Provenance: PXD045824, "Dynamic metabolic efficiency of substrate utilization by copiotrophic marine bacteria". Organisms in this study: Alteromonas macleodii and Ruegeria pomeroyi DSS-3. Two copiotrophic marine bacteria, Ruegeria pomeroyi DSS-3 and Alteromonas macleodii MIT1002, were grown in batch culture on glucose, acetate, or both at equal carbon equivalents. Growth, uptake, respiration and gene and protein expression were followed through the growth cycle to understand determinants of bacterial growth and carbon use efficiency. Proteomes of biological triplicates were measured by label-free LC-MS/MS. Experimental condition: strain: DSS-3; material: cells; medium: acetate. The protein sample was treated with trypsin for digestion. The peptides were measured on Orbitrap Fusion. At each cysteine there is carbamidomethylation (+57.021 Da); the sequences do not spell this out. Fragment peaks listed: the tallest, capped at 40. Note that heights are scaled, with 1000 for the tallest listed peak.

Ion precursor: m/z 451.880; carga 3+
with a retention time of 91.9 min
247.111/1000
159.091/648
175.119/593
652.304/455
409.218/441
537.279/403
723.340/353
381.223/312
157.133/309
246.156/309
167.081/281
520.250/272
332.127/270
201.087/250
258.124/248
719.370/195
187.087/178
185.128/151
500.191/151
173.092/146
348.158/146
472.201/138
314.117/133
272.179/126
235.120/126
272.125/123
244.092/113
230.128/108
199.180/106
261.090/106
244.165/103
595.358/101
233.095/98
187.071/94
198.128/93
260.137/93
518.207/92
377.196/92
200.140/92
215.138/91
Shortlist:
  EMAWIADQYAR (prob. 99%)
Modified residues: none | Calculated mass: 1352.6183 Da | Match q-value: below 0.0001 | Protein match: Glutamate dehydrogenase (SPO1743, Q5LSM4) | Residues the ladder does not order: E1-M2
Fragment matches:
247.111/1000 = ?
159.091/648 = Imm-W
175.119/593 = y1
652.304/455 = y5
409.218/441 = y3
537.279/403 = y4
723.340/353 = y6
381.223/312 = ?
157.133/309 = internal IA-28
246.156/309 = y2
167.081/281 = ?
520.250/272 = y4-17
332.127/270 = b3
201.087/250 = ?
258.124/248 = internal AW
719.370/195 = ?
187.087/178 = ?
185.128/151 = internal IA
500.191/151 = b4-18
173.092/146 = ?
348.158/146 = ?
472.201/138 = ?
314.117/133 = b3-18
272.179/126 = ?
235.120/126 = ?
272.125/123 = ?
244.092/113 = internal DQ
230.128/108 = internal AW-28
199.180/106 = ?
261.090/106 = b2
244.165/103 = ?
595.358/101 = ?
233.095/98 = a2
187.071/94 = internal AD
198.128/93 = ?
260.137/93 = ?
518.207/92 = b4
377.196/92 = ?
200.140/92 = ?
215.138/91 = ?